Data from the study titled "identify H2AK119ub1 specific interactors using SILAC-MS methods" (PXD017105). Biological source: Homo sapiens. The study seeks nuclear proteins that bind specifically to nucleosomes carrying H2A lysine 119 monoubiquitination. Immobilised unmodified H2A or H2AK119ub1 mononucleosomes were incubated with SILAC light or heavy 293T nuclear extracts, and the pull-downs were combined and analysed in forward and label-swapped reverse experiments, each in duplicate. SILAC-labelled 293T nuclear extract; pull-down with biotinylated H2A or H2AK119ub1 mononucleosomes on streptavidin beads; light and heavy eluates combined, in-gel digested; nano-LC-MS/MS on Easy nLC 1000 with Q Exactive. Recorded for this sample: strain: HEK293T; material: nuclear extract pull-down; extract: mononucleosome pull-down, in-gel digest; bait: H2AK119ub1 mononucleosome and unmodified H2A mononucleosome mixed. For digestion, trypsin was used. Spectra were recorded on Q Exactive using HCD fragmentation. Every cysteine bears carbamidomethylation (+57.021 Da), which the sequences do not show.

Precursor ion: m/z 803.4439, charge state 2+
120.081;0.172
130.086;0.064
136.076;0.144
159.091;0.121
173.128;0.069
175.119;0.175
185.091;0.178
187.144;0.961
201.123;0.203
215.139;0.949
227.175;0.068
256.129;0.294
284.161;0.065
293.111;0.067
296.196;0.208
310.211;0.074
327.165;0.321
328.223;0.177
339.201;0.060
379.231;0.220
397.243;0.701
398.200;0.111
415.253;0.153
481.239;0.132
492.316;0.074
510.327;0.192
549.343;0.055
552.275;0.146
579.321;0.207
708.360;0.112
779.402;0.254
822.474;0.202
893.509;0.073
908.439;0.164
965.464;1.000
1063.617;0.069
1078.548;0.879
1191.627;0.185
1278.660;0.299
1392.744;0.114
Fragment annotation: 175.119 -> y1, 579.321 -> y4, 708.360 -> y5, 779.402 -> y6, 908.439 -> y7, 965.464 -> y8, 1078.548 -> y9, 1191.627 -> y10, 1278.660 -> y11, 215.139 -> b2, 328.223 -> b3, 415.253 -> b4, 310.211 -> b3-H2O, 397.243 -> b4-H2O, 510.327 -> b5-H2O, 187.144 -> a2, 173.128 -> int(LS-CO), 201.123 -> int(LS), 227.175 -> int(LL), 293.111 -> int(EY), 136.076 -> imm. Y
Proposed peptides:
#1 TLLSILGEAEYIQR: 99%
Modified residues: none; Chemical formula: C72H120N18O23; Calculated monoisotopic mass: 1604.8774 Da; Intensity explained: 72%; Bonds covered: 10 of 13; From protein: Myb/SANT-like DNA-binding domain-containing protein 7 (MSANTD7, A0A1W2PQ72); Stretches of unproven order: T1-L2, Y11-Q13